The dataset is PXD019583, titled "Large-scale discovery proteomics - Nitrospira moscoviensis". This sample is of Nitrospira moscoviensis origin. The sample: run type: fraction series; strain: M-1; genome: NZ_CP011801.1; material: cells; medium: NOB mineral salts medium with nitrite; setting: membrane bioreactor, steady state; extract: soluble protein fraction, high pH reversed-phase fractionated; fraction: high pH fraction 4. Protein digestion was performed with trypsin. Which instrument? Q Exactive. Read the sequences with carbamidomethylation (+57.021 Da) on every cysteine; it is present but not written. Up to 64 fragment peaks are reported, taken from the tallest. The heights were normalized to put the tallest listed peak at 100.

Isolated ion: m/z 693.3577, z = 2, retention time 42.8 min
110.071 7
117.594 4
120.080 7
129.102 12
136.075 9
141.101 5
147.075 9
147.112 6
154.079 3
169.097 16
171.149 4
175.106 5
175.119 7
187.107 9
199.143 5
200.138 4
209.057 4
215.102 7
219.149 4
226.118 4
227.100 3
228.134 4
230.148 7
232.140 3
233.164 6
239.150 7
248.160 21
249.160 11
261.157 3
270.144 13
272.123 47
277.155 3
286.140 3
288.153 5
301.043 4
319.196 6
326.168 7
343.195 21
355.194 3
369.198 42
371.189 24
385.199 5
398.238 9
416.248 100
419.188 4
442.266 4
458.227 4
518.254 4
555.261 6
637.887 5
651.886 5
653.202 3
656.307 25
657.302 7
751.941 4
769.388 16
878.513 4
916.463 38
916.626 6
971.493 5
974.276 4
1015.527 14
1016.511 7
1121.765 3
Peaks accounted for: 110.071 [immonium H], 120.080 [immonium F], 129.102 [a2], 175.119 [y1], 232.140 [y2], 272.123 [b3], 343.195 [a4], 369.198 [y3], 371.189 [b4], 385.199 [y7++], 555.261 [y5], 656.307 [y6], 769.388 [y7], 916.463 [y8], 1015.527 [y9]
Assignment: VGDVVFITADHGR
Match confidence: near certain, 99%
PTMs: none; Elemental formula: C61H96N18O19; Monoisotopic mass: 1384.7099 Da; Mass error: -6.5 ppm; Explained intensity: 42%; Bond coverage: 9 of 12; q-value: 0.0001; Source protein: Phosphopentomutase (NITMOv2_2483, A0A0K2GD63); Residues: 308-320; Observed mass: 1384.701 Da; Order taken from the database: V1-D3, A9-D10